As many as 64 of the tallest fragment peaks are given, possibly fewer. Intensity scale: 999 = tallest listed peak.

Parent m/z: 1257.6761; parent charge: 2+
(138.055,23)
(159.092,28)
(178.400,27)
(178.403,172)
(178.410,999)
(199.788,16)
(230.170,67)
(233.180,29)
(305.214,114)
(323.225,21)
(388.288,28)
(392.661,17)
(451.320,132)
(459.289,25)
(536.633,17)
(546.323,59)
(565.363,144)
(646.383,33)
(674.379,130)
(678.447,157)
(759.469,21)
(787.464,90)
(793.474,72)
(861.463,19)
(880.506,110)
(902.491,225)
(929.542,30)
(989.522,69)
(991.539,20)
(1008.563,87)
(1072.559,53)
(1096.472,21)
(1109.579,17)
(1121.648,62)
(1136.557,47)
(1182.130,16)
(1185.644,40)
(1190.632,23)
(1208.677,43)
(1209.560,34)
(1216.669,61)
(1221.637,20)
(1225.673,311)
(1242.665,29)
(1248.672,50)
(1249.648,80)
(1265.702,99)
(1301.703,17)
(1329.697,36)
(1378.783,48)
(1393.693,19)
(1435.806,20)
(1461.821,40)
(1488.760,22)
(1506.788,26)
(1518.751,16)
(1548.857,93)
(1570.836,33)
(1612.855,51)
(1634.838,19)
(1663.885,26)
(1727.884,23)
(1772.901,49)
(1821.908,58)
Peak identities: tag ion (305.214), y1 (451.320), b2 (459.289), b3 (546.323), y2 (565.363), a4 (646.383), b4 (674.379), y3 (678.447), a5 (759.469), b5 (787.464), y4 (793.474), y5 (880.506), b6 (902.491), b7 (989.522), y6-NH3 (991.539), y6 (1008.563), b8-CH4SO (1072.559), y7 (1121.648), b8 (1136.557), b9-CH4SO (1185.644), y8 (1208.677), prec-CH4SO^2+ (1225.673), b10-CH4SO (1242.665), prec-H2O^2+ (1248.672), b9 (1249.648), y9 (1265.702), b11-CH4SO (1329.697), y10 (1378.783), b11 (1393.693), y11-CH4SO (1461.821), b12-H2O (1488.760), b12 (1506.788), y12-CH4SO (1548.857), b13-CH4SO (1570.836), y12 (1612.855), b13 (1634.838), y13-CH4SO (1663.885), y13 (1727.884), b15-CH4SO (1772.901)
ID: [TMTpro]-PGSQLDSM[Oxidation]LGSLQSDLNK[TMTpro]
Match confidence: 0.99
Calculated monoisotopic mass: 2513.3292 Da
Intensity explained: 61%
From protein: Paxillin (PXN, P49023)
Species: Homo sapiens
Residues the ladder does not order: P1-G2

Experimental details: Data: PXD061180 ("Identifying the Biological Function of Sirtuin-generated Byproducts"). The sample under study is from Homo sapiens. Sample details: strain: HCT116; material: cell lysate; extract: soluble fraction after 48-58 °C heat gradient; multiplexed treatments: water control, O-acetyl-ADP-ribose, ADP-ribose, nicotinamide, NAD, AMP (1 mM each). The proteins had been digested by trypsin. Instrument and fragmentation method: Orbitrap Fusion Lumos, HCD.